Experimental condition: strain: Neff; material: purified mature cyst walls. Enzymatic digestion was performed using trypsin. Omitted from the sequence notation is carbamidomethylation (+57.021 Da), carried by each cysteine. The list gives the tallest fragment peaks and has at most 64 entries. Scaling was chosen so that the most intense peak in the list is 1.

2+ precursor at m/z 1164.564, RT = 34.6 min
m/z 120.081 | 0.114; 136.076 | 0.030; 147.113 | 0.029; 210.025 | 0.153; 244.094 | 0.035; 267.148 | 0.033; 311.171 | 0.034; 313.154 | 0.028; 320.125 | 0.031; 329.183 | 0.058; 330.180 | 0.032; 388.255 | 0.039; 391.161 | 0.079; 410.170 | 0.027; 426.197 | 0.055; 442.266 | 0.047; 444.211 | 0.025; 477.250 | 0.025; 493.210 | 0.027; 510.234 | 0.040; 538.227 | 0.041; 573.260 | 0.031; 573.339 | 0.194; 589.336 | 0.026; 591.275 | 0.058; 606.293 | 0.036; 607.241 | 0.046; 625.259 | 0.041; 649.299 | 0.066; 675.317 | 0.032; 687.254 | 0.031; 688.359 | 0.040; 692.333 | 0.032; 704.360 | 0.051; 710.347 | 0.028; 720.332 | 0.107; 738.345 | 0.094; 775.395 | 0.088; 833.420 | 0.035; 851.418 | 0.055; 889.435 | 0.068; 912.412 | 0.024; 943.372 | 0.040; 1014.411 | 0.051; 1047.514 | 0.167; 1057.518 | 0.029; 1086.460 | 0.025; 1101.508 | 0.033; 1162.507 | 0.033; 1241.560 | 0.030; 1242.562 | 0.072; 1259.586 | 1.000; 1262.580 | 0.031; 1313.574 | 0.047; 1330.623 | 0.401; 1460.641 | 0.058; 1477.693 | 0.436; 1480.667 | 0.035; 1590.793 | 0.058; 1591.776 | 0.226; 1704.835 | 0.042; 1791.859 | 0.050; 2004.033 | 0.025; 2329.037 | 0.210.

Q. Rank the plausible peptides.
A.
- FFDGASLIFAPDSANSN(+0.98)GQAAVK [99%]

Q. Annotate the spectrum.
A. [(1259.586, "y_13"), (1477.693, "y_15"), (1330.623, "y_14"), (573.339, "y_6"), (1047.514, "y_11"), (120.081, "imm F"), (720.332, "b_7-H2O"), (738.345, "b_7"), (775.395, "y_8"), (391.161, "FDGA internal"), (1242.562, "y_13-NH3"), (889.435, "y_9"), (329.183, "GASL internal"), (1590.793, "y_16"), (1460.641, "y_15-NH3"), (851.418, "b_8"), (1313.574, "y_14-NH3"), (607.241, "b_6-H2O"), (538.227, "b_5"), (625.259, "b_6"), (688.359, "y_7"), (510.234, "a_5"), (388.255, "y_4"), (244.094, "DGA internal"), (833.420, "b_8-H2O"), (267.148, "a_2"), (573.260, "y_12-NH3(2+)"), (320.125, "FDG internal"), (1241.560, "y_13-H2O"), (147.113, "y_1"), (710.347, "a_7"), (410.170, "b_3")]

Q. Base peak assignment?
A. The m/z 1259.586 peak is y_13, meaning the last 13 residues (PDSANSNGQAAVK), charge 1+.

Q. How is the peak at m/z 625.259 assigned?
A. The peak at m/z 625.259 is the ion b_6, which here means the first 6 residues (FFDGAS), charge 1+.

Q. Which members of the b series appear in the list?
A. b3, b5, b6, b7 and b8.

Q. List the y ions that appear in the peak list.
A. y1, y4, y6, y7, y8, y9, y11, y13, y14, y15 and y16.